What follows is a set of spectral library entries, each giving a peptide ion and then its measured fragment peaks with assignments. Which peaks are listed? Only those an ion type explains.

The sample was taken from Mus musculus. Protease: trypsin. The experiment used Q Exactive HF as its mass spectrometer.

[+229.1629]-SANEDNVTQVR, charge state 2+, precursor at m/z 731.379
158.093	255 (y1-NH3)
175.119	821 (y1)
230.113	93 (int(TQ))
230.170	999 (intact tag)
257.161	147 (y2-NH3)
274.187	72 (y2)
289.207	168 (a1)
317.202	278 (b1)
360.244	54 (a2)
388.239	76 (b2)
402.245	53 (y3)
502.282	169 (b3)
503.293	61 (y4)
631.326	222 (b4)
716.406	322 (y6)
722.379	57 (precursor-H2O²⁺)
746.351	428 (b5)
860.394	450 (b6)
931.467	51 (a7)
959.464	81 (b7)
1145.560	68 (y10)
Confidence: 0.99

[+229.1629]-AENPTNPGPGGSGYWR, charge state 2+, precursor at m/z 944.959
136.076	72 (imm Y)
155.082	61 (int(PG))
158.093	72 (y1-NH3)
159.092	163 (imm W)
175.119	334 (y1)
212.103	83 (int(NP))
230.170	999 (intact tag)
269.124	35 (int(NPG))
273.212	359 (a1)
295.140	61 (int(NPT-H2O))
299.135	29 (int(PGGS))
301.207	518 (b1)
309.156	48 (int(PGPG))
313.151	62 (int(NPT))
344.172	112 (y2-NH3)
350.150	31 (int(YW))
356.156	35 (int(PGGSG))
361.198	61 (y2)
366.177	61 (int(NPGP))
402.255	361 (a2)
430.250	825 (b2)
453.208	49 (int(PGPGGS))
516.298	302 (a3)
517.246	31 (y10²⁺)
519.219	71 (int(PGGSGY))
524.261	39 (y3)
527.267	77 (b3-NH3)
544.293	796 (b3)
581.283	70 (y4)
641.346	133 (b4)
668.314	40 (y5)
714.399	104 (a5)
724.382	84 (b5-H2O)
725.336	62 (y6)
742.393	163 (b5)
782.359	47 (y7)
828.441	124 (a6)
838.426	68 (b6-H2O)
839.408	56 (b6-NH3)
856.436	394 (b6)
862.384	95 (y8-NH3)
879.410	224 (y8)
919.406	78 (y9-NH3)
936.432	154 (y9)
993.485	30 (b8-NH3)
1010.510	57 (b8)
1015.475	46 (y10-H2O)
1016.458	231 (y10-NH3)
1033.485	810 (y10)
1130.500	95 (y11-NH3)
1147.527	103 (y11)
1248.573	90 (y12)
1327.617	47 (y13-H2O)
1345.628	393 (y13)
1442.640	39 (y14-NH3)
1459.670	139 (y14)
1588.711	72 (y15)
Confidence: 0.99

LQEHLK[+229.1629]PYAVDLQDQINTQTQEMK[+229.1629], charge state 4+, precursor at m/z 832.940
225.123	54 (b2-NH3)
230.170	999 (intact tag)
242.150	128 (b2)
286.140	40 (int(AVD))
332.160	104 (int(PYA))
357.177	76 (int(DLQ))
373.707	41 (y4-H2O²⁺)
376.275	767 (y1)
480.256	50 (a4)
489.800	224 (b6²⁺)
507.316	376 (y2)
508.251	76 (b4)
546.255	107 (int(PYAVD))
593.340	80 (a5)
608.408	47 (int(HLK[+229.1629]))
618.348	69 (y3-H2O)
619.858	75 (b8²⁺)
621.335	74 (b5)
636.359	301 (y3)
655.378	124 (b9²⁺)
704.911	65 (b10²⁺)
737.452	42 (int(EHLK[+229.1629]))
747.390	71 (y4-NH3)
762.423	355 (b11²⁺)
764.417	129 (y4)
818.966	70 (b12²⁺)
865.465	163 (y5)
940.508	49 (b14²⁺)
950.600	41 (a6)
978.593	216 (b6)
1004.540	40 (b15²⁺)
Confidence: 0.90

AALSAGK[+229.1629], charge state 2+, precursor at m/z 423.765
143.082	299 (b2)
230.170	939 (intact tag)
254.150	90 (int(ALS-H2O))
256.165	40 (b3)
272.160	37 (int(ALS))
325.187	33 (b4-H2O)
376.276	418 (y1)
433.297	999 (y2)
471.258	19 (b6)
504.335	597 (y3)
573.357	55 (y4-H2O)
591.367	830 (y4)
704.452	54 (y5)
Confidence: 0.95